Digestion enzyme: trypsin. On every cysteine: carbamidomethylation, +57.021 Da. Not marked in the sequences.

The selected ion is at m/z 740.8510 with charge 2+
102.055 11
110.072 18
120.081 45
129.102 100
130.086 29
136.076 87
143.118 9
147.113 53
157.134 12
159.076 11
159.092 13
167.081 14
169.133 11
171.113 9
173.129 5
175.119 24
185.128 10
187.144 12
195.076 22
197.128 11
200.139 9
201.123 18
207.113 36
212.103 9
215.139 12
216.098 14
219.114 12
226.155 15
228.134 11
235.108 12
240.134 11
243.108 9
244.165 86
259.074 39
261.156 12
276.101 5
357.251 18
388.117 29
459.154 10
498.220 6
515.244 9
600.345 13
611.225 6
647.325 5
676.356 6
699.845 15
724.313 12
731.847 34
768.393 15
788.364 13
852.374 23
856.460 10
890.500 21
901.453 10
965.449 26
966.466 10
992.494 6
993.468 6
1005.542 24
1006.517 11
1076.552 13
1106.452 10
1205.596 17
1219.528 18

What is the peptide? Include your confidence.
QM(ox)EADGTFEVLPK
Probability correct: 0.99

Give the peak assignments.
102.06 = imm E, 120.08 = imm F, 129.10 = y1-H2O+, 130.09 = y1-NH3+, 147.11 = y1+, 212.10 = b2-CH4SO+, 226.16 = y2-H2O+, 244.17 = y2+, 259.07 = b2-NH3+, 276.10 = b2+, 357.25 = y3+, 388.12 = b3-NH3+, 459.15 = b4-NH3+, 731.85 = parent-H2O++, 890.50 = y8+, 1005.54 = y9+, 1076.55 = y10+, 1106.45 = b10-H2O+, 1205.60 = y11+, 1219.53 = b11-H2O+

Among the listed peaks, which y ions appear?
y1, y2, y3, y8, y9, y10 and y11.